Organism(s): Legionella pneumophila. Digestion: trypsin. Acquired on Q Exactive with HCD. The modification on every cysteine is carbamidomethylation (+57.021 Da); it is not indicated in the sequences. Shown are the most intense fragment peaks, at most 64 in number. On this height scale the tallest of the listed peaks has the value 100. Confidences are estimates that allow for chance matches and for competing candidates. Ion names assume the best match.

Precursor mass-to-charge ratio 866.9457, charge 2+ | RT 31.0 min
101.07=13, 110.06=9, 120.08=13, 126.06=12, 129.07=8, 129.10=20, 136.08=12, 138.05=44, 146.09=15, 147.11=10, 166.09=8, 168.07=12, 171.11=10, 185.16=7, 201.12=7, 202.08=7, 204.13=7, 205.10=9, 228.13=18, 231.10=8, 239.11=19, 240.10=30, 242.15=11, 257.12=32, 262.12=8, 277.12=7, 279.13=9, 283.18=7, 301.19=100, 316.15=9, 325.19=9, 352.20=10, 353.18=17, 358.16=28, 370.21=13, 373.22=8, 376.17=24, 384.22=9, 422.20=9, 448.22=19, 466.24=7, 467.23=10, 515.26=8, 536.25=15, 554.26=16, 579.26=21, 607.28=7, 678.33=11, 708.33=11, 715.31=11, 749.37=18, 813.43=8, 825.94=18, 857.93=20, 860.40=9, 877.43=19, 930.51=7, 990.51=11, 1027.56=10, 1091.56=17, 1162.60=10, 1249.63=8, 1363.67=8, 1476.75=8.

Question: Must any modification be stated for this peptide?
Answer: Yes. Present: oxidation on M13.

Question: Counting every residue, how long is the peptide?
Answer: Peptide length = 16 residues.

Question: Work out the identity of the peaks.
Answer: 147.11: y1, 204.13: y2, 301.19: y3, 448.22: y4, 579.26: y5, 678.33: y6, 749.37: y7, 877.43: y8, 990.51: y9, 1091.56: y10, 1162.60: y11, 1249.63: y12, 1363.67: y13, 1476.75: y14, 257.12: b2, 370.21: b3, 129.10: y1-18, 283.18: y3-18, 384.22: y4-64, 515.26: y5-64, 813.43: y8-64, 860.40: y8-17, 1027.56: y10-64, 239.11: b2-18, 240.10: b2-17, 352.20: b3-18, 353.18: b3-17, 466.24: b4-18, 467.23: b4-17, 554.26: b5-17, 101.07: a1, 857.93: precursor-18^2, 171.11: internal AV, 202.08: internal NS, 228.13: internal LN, 242.15: internal QL

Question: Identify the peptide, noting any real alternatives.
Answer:
- QQLNSATIQAVMM[+15.9949]PGK (85%)

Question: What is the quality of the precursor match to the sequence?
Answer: From the calculated m/z, 866.9397, an error of +7.0 ppm follows.